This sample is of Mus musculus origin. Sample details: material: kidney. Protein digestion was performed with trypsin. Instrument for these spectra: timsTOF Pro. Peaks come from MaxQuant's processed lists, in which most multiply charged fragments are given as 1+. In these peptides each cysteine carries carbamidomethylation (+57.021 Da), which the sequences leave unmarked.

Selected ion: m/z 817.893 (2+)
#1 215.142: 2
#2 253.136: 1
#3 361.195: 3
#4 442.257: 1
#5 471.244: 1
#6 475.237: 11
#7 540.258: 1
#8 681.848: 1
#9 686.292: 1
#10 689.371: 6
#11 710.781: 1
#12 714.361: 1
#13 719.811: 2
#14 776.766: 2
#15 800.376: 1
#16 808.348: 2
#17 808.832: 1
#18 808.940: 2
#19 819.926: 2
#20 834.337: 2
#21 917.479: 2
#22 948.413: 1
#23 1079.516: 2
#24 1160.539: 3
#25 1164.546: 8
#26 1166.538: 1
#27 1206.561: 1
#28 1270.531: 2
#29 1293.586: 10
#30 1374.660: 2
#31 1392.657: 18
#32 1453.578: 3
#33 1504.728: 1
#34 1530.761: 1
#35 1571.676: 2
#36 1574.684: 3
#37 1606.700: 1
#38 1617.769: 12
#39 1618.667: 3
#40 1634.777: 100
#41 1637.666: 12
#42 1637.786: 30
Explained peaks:
361.195  y2
475.237  y3
689.371  y4
917.479  y6
1164.546  y8
1293.586  y9
1392.657  y10
471.244  b4
1160.539  b9
1374.660  y10-H2O
540.258  b5-H2O
215.142  a2
1634.777  prec
Putative peptide: EIVESCDLK[+86.0368]NWR, high
Chemical formula: C70H111N19O24S | Calculated mass: 1633.7770 Da | Protein match: Protein transport protein Sec31A (Sec31a, Q3UPL0) | Position in protein: 638-649 | Species: Mus musculus | Measured neutral mass: 1633.771 Da